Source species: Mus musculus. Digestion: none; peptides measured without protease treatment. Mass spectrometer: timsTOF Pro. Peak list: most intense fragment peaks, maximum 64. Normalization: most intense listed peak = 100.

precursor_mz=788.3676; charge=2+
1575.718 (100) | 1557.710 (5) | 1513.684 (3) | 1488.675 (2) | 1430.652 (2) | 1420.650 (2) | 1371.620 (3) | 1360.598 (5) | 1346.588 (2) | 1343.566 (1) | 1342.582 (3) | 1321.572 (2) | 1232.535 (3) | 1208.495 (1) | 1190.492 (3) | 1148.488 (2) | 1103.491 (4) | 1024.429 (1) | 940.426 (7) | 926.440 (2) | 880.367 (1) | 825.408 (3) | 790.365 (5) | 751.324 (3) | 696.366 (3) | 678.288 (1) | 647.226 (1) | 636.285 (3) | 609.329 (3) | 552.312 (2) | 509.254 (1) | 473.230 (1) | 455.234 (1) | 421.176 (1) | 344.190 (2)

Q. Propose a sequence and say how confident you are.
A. SKQEYDESGPSIVH (99%)

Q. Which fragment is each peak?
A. 344.190 is b3 | 473.230 is b4 | 552.312 is y5 | 609.329 is y6 | 636.285 is b5 | 696.366 is y7 | 751.324 is b6 | 825.408 is y8 | 880.367 is b7 | 940.426 is y9 | 1024.429 is b9 | 1103.491 is y10 | 1190.492 is b11-18 | 1208.495 is b11 | 1232.535 is y11 | 1321.572 is b12 | 1342.582 is y12-18 | 1343.566 is y12-17 | 1360.598 is y12 | 1420.650 is b13 | 1488.675 is y13 | 1575.718 is precursor

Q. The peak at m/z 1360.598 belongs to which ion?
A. For m/z 1360.598, the assignment is y12: the last 12 residues (QEYDESGPSIVH), charge 1+.

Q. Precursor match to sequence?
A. We calculate m/z 788.3679, so the error is -0.4 ppm.

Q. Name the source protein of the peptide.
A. Actin, cytoplasmic 2 (Actg1, P63260), residues 358 to 371; number of other genes with the same peptide: 1.